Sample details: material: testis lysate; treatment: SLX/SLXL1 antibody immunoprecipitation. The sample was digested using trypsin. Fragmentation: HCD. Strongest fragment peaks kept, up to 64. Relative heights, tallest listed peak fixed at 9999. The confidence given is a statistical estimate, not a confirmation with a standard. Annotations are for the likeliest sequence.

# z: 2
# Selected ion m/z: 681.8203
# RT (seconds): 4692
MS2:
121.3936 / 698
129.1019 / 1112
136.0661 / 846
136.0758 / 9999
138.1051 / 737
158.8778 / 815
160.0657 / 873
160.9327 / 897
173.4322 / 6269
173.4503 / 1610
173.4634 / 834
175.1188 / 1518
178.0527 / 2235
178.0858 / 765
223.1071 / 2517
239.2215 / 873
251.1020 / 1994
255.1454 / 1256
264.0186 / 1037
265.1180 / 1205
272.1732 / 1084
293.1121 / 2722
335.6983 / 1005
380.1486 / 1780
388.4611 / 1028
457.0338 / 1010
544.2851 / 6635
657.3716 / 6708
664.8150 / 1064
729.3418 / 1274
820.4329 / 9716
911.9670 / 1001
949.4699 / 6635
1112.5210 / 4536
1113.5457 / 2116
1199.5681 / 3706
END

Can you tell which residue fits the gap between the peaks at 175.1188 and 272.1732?
The distance between the peaks is 97.0544, which fits the residue mass of proline (P), 97.0528.

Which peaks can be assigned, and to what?
y1 175.12
y2 272.17
y5 544.29
y6 657.37
y7 820.43
y8 949.47
y9 1112.52
y10 1199.57
b2 251.10
y2-NH3 255.15
a2 223.11
YE-CO internal 265.12
YE internal 293.11
Imm-Y 136.08

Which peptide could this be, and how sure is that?
YSYEYLGNTPR
Estimated probability: 0.99